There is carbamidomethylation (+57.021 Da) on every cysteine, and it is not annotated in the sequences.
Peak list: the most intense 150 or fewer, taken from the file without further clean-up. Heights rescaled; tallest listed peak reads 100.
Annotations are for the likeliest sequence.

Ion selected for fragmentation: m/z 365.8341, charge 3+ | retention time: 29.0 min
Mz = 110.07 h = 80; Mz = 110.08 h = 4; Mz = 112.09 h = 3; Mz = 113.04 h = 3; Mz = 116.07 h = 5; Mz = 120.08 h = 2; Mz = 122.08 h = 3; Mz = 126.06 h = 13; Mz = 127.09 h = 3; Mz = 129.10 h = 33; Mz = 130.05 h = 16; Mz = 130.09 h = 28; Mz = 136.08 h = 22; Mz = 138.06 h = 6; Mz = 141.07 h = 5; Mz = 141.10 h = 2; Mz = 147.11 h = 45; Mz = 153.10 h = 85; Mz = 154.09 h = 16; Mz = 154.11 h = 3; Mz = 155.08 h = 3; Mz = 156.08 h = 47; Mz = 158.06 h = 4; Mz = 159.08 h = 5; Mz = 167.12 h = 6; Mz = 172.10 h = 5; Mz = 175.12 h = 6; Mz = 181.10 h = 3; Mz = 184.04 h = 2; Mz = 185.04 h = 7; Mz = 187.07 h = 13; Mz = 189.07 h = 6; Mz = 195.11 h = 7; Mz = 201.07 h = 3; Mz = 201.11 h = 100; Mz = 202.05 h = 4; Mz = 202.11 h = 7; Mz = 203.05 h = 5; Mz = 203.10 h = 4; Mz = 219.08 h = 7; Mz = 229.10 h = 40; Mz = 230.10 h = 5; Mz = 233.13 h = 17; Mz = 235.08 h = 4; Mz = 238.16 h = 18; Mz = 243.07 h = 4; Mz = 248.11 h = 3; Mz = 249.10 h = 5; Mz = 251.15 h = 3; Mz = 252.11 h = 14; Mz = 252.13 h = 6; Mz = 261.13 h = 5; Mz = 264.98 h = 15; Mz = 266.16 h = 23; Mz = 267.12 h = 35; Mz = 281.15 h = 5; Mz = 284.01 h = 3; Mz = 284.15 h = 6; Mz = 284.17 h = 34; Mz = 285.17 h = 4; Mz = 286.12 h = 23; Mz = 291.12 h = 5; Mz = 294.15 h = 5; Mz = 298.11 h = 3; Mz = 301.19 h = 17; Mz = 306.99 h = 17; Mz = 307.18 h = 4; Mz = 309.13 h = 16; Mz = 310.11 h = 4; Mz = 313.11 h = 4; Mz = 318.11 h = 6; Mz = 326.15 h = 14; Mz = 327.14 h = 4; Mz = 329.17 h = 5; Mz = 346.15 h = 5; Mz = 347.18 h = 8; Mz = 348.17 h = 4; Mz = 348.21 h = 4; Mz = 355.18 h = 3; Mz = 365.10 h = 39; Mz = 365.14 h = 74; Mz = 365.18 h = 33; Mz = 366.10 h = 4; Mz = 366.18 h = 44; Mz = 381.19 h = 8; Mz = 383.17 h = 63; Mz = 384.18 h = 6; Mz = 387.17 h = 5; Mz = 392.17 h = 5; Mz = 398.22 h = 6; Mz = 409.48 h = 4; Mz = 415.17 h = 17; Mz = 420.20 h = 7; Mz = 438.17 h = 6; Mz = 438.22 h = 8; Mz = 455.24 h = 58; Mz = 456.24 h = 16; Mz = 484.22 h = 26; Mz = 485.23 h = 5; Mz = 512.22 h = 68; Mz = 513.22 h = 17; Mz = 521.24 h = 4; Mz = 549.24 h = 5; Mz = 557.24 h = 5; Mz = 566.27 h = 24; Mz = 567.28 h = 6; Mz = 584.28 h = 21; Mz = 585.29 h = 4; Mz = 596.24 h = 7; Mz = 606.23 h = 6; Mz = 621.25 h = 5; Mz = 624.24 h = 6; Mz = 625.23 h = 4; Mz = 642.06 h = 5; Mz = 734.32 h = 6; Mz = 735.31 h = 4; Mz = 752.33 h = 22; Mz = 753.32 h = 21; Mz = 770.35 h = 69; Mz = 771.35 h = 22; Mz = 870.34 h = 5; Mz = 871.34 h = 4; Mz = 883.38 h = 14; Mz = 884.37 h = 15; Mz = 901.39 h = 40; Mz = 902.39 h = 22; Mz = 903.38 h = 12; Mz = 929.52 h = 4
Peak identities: {"147.11": "y(1) +K", "284.17": "y(2) +H", "398.22": "y(3) +N", "455.24": "y(4) +G", "584.28": "y(5) +E", "770.35": "y(7) +GE", "901.39": "y(8) +M", "195.11": "b(2) +PP", "326.15": "b(3) +M", "383.17": "b(4) +G", "512.22": "b(5) +E", "129.10": "y(1)-H2O", "130.09": "y(1)-NH3", "266.16": "y(2)-H2O", "381.19": "y(3)-NH3", "566.27": "y(5)-H2O", "752.33": "y(7)-H2O", "753.32": "y(7)-NH3", "883.38": "y(8)-H2O", "167.12": "a(2)", "355.18": "a(4)", "484.22": "a(5)", "159.08": "internal-GE-CO", "187.07": "internal-GE", "189.07": "internal-MG", "201.11": "internal-PM-CO", "229.10": "internal-PM", "252.11": "internal-NH", "286.12": "internal-PMG", "309.13": "internal-GNH", "318.11": "internal-MGE", "415.17": "internal-PMGE", "110.07": "H immonium", "202.11": "internal-PM-CO isotope", "285.17": "y(2) isotope", "384.18": "b(4) isotope", "456.24": "y(4) isotope", "485.23": "a(5) isotope", "513.22": "b(5) isotope", "567.28": "y(5)-H2O isotope", "585.29": "y(5) isotope", "771.35": "y(7) isotope", "902.39": "y(8) isotope"}
Rank 1: PPMGEEGNHK 0.99
Formula: C45H70N14O16S
Explained intensity: 56%
Source protein: La-related protein 1 (LARP1, Q6PKG0)
Protein's organism: Homo sapiens
Residues whose order the peaks leave open: none

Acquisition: Sample from Homo sapiens. Recorded for this sample: strain: HEK293T; material: cells; method: Q Exactive, data-dependent MS/MS. MS2 fragmentation method: HCD.